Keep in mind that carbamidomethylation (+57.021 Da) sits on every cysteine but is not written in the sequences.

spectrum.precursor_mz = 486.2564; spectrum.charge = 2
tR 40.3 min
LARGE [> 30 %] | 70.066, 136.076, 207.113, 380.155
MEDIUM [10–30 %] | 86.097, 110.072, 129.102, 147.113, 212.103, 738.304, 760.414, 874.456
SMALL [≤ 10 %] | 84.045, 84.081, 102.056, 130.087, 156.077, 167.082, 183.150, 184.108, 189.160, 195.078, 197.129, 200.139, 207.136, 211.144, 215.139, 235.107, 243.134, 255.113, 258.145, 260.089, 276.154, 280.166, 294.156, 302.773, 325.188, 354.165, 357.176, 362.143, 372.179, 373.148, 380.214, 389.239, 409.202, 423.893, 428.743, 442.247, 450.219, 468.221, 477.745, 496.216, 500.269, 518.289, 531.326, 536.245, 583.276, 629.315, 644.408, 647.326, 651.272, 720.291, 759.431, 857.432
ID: PNIEELEK
Assignment confidence: 0.99
PTMs: none
Molecular formula: C42H70N10O16
Calculated monoisotopic mass: 970.4971 Da
Precursor mass error: +1.2 ppm
From protein: Alpha-actinin, sarcomeric (Actn, P18091)
Protein's organism: Drosophila melanogaster
Neutral mass: 970.498 Da
Order taken from the database: none
Ions assigned:
y1: 147.113
y2: 276.154
y3: 389.239
y4: 518.289
y5: 647.326
y6: 760.414
y7: 874.456
b2: 212.103
b3: 325.188
b5: 583.276
y1-H2O: 129.102
y1-NH3: 130.087
y2-H2O: 258.145
y4-H2O: 500.269
y5-H2O: 629.315
y7-NH3: 857.432
b2-NH3: 195.078
a2: 184.108
p-NH3++: 477.745
int. IE-CO: 215.139
int. IE: 243.134
int. IEE-H2O: 354.165
int. NIE: 357.176
int. IEE: 372.179
immonium P: 70.066
immonium E-H2O: 84.045
immonium K-NH3: 84.081
immonium L/I: 86.097
immonium E: 102.056

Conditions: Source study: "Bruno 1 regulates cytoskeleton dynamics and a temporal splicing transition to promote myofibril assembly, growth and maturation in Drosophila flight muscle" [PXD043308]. The material is from Drosophila melanogaster. Sample details: material: flight muscle. enzyme=trypsin. The peptide ions were fragmented by HCD; the mass spectrometer was Q Exactive HF.